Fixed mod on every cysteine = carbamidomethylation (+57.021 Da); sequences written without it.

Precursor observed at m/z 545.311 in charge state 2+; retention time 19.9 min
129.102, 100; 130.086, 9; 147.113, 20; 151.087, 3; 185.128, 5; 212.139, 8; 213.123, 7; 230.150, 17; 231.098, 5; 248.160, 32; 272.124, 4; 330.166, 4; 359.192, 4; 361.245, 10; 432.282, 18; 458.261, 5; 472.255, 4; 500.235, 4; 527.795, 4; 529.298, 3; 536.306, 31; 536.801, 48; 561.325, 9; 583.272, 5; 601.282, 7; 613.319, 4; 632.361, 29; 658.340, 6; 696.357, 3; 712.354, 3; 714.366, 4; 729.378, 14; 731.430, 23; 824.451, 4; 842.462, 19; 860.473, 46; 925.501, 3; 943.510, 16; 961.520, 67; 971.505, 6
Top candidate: KTEVAEALTK
Est. probability: 0.99
Modifications: none | Formula: C47H84N12O17 | Calculated monoisotopic mass: 1088.6077 Da | Bond coverage: 9 of 9 | Neutral mass: 1088.607 Da | Stretches of unproven order: none
Annotated peaks:
ion	m/z
y1	147.113
y2	248.160
y3	361.245
y4	432.282
y5	561.325
y6	632.361
y7	731.430
y8	860.473
y9	961.520
b2	230.150
b3	359.192
b4	458.261
b5	529.298
b6	658.340
b7	729.378
b8	842.462
b9	943.510
b9++	472.255
y1-H2O	129.102
y1-NH3	130.086
b2-H2O	212.139
b2-NH3	213.123
b7-NH3	712.354
b8-H2O	824.451
b9-H2O	925.501
parent-H2O++	536.306
parent-NH3++	536.801
internal AL	185.128
internal TE	231.098
internal AEA	272.124
internal TEV	330.166

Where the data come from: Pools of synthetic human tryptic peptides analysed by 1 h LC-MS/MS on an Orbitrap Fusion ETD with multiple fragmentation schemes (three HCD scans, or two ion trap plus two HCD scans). The sample: run type: standard. MS/MS fragmentation: HCD. Source: synthetic peptides.